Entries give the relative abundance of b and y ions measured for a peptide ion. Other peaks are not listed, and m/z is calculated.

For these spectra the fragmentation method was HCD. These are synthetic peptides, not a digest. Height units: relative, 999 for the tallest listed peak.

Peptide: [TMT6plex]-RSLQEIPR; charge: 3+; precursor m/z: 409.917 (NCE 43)
(136.589,40) <y2(2+)>
(175.119,929) <y1>
(193.132,30) <y3(2+)>
(193.639,450) <b1(2+)>
(237.155,170) <b2(2+)>
(272.172,999) <y2>
(293.697,80) <b3(2+)>
(357.727,460) <b4(2+)>
(385.256,430) <y3>
(422.248,959) <b5(2+)>
(473.303,20) <b2>
(478.790,50) <b6(2+)>
(514.298,340) <y4>
(586.387,130) <b3>
(642.357,150) <y5>
(714.446,50) <b4>
(755.441,60) <y6>
(842.473,80) <y7>
(843.489,130) <b5>

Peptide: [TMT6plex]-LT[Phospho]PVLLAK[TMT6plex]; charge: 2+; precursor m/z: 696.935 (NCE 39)
(343.254,330) <b1>
(376.276,370) <y1>
(447.313,340) <y2>
(524.268,120) <b2>
(560.397,270) <y3>
(673.481,250) <y4>
(720.389,20) <b4>
(772.549,50) <y5>
(833.474,30) <b5>
(869.602,999) <y6>

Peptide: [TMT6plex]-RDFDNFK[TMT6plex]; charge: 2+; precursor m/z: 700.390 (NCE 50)
(376.276,759) <y1>
(386.271,946) <b1>
(501.298,466) <b2>
(523.344,360) <y2>
(637.387,360) <y3>
(648.367,280) <b3>
(763.394,999) <b4>
(877.437,133) <b5>

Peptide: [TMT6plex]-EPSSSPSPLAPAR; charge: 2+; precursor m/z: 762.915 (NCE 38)
(175.119,180) <y1>
(343.209,140) <y3>
(359.213,999) <b1>
(414.246,70) <y4>
(448.253,10) <y9(2+)>
(456.266,40) <b2>
(583.812,20) <y12(2+)>
(624.383,80) <y6>
(630.330,60) <b4>
(711.415,20) <y7>
(717.362,140) <b5>
(808.468,160) <y8>
(895.500,50) <y9>
(901.446,100) <b7>
(982.532,50) <y10>
(1069.564,40) <y11>
(1111.583,50) <b9>
(1166.616,539) <y12>
(1182.620,60) <b10>
(1350.710,20) <b12>

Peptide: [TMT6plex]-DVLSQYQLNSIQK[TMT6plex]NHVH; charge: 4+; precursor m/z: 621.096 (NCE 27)
(156.077,660) <y1>
(255.145,125) <y2>
(345.197,89) <b1>
(392.204,54) <y3>
(432.256,36) <y5(2+)>
(435.912,18) <y9(3+)>
(444.266,571) <b2>
(473.607,36) <y10(3+)>
(496.285,107) <y6(2+)>
(506.247,36) <y4>
(516.293,36) <y11(3+)>
(552.827,125) <y7(2+)>
(557.350,856) <b3>
(570.648,54) <y12(3+)>
(596.343,303) <y8(2+)>
(613.334,18) <y13(3+)>
(644.382,731) <b4>
(653.365,910) <y9(2+)>
(709.907,963) <y10(2+)>
(772.440,999) <b5>
(773.936,339) <y11(2+)>
(776.102,107) <b16(3+)>
(855.468,321) <y12(2+)>
(863.505,18) <y5>
(935.504,178) <b6>
(963.013,18) <y14(2+)>
(991.563,36) <y6>
(1063.562,89) <b7>

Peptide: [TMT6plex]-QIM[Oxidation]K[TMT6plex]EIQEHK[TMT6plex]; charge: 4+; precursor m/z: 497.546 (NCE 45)
(257.171,300) <y2(2+)>
(321.692,20) <y3(2+)>
(358.229,579) <b1>
(376.276,999) <y1>
(385.722,10) <y4(2+)>
(471.313,390) <b2>
(488.307,120) <b4(2+)>
(513.335,450) <y2>
(552.828,140) <b5(2+)>
(609.370,20) <b6(2+)>
(618.348,20) <b3>
(642.377,190) <y3>
(673.399,10) <b7(2+)>
(770.436,70) <y4>
(883.520,80) <y5>

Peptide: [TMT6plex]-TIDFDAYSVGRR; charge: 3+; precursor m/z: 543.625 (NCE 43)
(175.119,679) <y1>
(194.624,20) <y3(2+)>
(244.159,50) <y4(2+)>
(287.675,120) <y5(2+)>
(331.220,330) <y2>
(369.206,130) <y6(2+)>
(388.242,90) <y3>
(404.725,629) <y7(2+)>
(444.302,250) <b2>
(462.238,30) <y8(2+)>
(487.310,50) <y4>
(535.773,170) <y9(2+)>
(559.329,999) <b3>
(574.342,140) <y5>
(593.286,20) <y10(2+)>
(649.827,20) <y11(2+)>
(706.397,140) <b4>
(727.878,10) <b11(2+)>
(737.405,70) <y6>
(808.442,30) <y7>
(821.424,559) <b5>
(892.461,120) <b6>
(1055.525,20) <b7>
(1142.557,20) <b8>

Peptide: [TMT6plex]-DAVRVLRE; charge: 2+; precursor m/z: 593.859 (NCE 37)
(304.162,32) <y2>
(336.206,32) <b4(2+)>
(336.711,21) <y5(2+)>
(345.197,159) <b1>
(385.740,11) <b5(2+)>
(416.234,42) <b2>
(417.246,21) <y3>
(421.764,563) <y7(2+)>
(442.282,32) <b6(2+)>
(515.303,74) <b3>
(516.314,42) <y4>
(520.332,999) <b7(2+)>
(671.404,32) <b4>
(672.415,21) <y5>
(771.484,21) <y6>
(842.521,96) <y7>
(883.556,53) <b6>

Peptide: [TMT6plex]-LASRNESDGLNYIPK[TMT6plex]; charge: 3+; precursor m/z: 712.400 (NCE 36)
(237.168,70) <y2(2+)>
(329.216,20) <b4(2+)>
(343.254,40) <b1>
(376.276,120) <y1>
(386.237,20) <b5(2+)>
(414.291,20) <b2>
(450.759,40) <b6(2+)>
(473.328,999) <y2>
(494.275,10) <b7(2+)>
(501.323,10) <b3>
(551.788,480) <b8(2+)>
(580.299,80) <b9(2+)>
(586.413,80) <y3>
(636.841,70) <b10(2+)>
(693.862,529) <b11(2+)>
(749.476,40) <y4>
(775.394,310) <b12(2+)>
(817.939,40) <y12(2+)>
(831.936,130) <b13(2+)>
(861.455,10) <y13(2+)>
(863.519,40) <y5>
(896.973,30) <y14(2+)>
(1033.624,80) <y7>
(1102.569,60) <b8>
(1159.590,20) <b9>
(1272.675,20) <b10>
(1386.718,60) <b11>
(1478.769,10) <y11>
(1549.781,40) <b12>
(1634.870,50) <y12>
(1662.865,30) <b13>

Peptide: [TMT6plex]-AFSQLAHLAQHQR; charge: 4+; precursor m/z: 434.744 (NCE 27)
(175.119,186) <y1>
(220.622,186) <y3(2+)>
(297.163,237) <y7(3+)>
(301.207,237) <b1>
(303.178,254) <y2>
(320.170,34) <y5(2+)>
(320.842,85) <y8(3+)>
(358.537,152) <y9(3+)>
(376.712,119) <y6(2+)>
(430.234,254) <y11(3+)>
(440.236,305) <y3>
(445.241,999) <y7(2+)>
(448.276,593) <b2>
(480.760,999) <y8(2+)>
(492.777,119) <b7(2+)>
(521.286,51) <b12(3+)>
(535.308,474) <b3>
(537.302,779) <y9(2+)>
(549.319,102) <b8(2+)>
(568.295,152) <y4>
(584.837,169) <b9(2+)>
(601.331,68) <y10(2+)>
(639.332,390) <y5>
(644.847,68) <y11(2+)>
(648.867,102) <b10(2+)>
(663.366,711) <b4>
(752.416,254) <y6>
(776.450,85) <b5>
(847.488,68) <b6>